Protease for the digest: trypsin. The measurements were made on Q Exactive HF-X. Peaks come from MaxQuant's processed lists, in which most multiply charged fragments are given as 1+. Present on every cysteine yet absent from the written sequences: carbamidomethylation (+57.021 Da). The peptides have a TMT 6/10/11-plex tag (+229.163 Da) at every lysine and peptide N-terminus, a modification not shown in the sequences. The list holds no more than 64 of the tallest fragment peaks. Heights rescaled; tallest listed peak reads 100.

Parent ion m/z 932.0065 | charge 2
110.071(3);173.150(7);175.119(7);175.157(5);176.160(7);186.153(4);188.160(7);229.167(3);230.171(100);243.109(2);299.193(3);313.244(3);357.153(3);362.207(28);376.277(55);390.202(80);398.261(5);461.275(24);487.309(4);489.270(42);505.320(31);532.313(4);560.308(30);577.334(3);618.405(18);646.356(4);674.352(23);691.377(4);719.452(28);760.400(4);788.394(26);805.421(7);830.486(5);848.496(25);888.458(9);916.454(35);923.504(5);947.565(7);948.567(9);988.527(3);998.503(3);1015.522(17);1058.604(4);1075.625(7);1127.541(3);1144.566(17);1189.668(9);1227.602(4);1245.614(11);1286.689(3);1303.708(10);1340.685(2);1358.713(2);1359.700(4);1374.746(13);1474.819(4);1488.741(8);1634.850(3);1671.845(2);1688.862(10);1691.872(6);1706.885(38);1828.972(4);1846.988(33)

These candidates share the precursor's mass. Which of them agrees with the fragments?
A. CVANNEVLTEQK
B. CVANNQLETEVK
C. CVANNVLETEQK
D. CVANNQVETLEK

Best fit: D

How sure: high
Peak annotations: y1 = 376.277 | y2 = 505.320 | y3 = 618.405 | y4 = 719.452 | y5 = 848.496 | y6 = 947.565 | y7 = 1075.625 | y8 = 1189.668 | y9 = 1303.708 | y10 = 1374.746 | b1 = 390.202 | b2 = 489.270 | b3 = 560.308 | b4 = 674.352 | b5 = 788.394 | b6 = 916.454 | b7 = 1015.522 | b8 = 1144.566 | b9 = 1245.614 | y2-H2O = 487.309 | y5-H2O = 830.486 | y7-NH3 = 1058.604 | y9-NH3 = 1286.689 | b7-NH3 = 998.503 | b8-NH3 = 1127.541 | b9-H2O = 1227.602 | b10-H2O = 1340.685 | a1 = 362.207 | a2 = 461.275 | a3 = 532.313 | a4 = 646.356 | a5 = 760.400 | a6 = 888.458 | precursor-NH3²⁺ = 923.504 | internal-NQ = 243.109 | internal-NNQ = 357.153 | intact tag = 230.171